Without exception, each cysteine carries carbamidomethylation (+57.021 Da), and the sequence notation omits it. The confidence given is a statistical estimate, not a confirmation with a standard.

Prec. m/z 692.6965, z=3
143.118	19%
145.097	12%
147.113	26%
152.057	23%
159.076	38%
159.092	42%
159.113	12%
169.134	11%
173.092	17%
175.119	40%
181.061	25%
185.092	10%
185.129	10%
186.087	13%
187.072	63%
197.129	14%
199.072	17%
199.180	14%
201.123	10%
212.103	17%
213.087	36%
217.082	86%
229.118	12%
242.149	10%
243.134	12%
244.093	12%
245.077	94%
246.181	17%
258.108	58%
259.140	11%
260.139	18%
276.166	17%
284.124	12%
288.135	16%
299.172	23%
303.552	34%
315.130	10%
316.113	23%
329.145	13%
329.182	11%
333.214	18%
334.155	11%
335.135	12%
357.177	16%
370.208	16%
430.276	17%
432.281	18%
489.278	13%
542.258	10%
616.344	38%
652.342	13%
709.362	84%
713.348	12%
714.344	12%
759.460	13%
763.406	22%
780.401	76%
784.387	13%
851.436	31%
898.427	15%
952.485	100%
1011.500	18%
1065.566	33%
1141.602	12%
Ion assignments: 175.119 [y1]; 276.166 [y2]; 489.278 [y4]; 652.342 [y5]; 709.362 [y6]; 780.401 [y7]; 851.436 [y8]; 952.485 [y9]; 1065.566 [y10]; 187.072 [b2]; 258.108 [b3]; 357.177 [b4]; 713.348 [b8]; 784.387 [b9]; 898.427 [b10]; 259.140 [y2-NH3]; 159.076 [a2]; 329.182 [a4]; 145.097 [int TA-CO]; 173.092 [int TA]; 185.129 [int AL]; 186.087 [int AN]; 201.123 [int VT]; 242.149 [int AAV]; 244.093 [int GDA]; 299.172 [int LAN]; 335.135 [int GYN]; 370.208 [int ALAN]
Peptide: N(+0.98)AAVGDALANILTAAGYNVTR (0.95)
PTMs: deamidation on N1; Molecular formula: C89H146N26O31; Mass error: +1.4 ppm; Intensity explained: 49%; Bonds covered: 15 of 20; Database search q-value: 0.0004; Source protein: Arginine--tRNA ligase (argS, Q932F6); Position in protein: 143-163; Taxon: Staphylococcus aureus; Measured neutral mass: 2075.068 Da

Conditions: The sample is from Staphylococcus aureus. Sample conditions: strain: SA191REV (sequence type 239); material: cells; medium: LB. Protein digestion was performed with trypsin. Analysis was carried out on Q Exactive HF.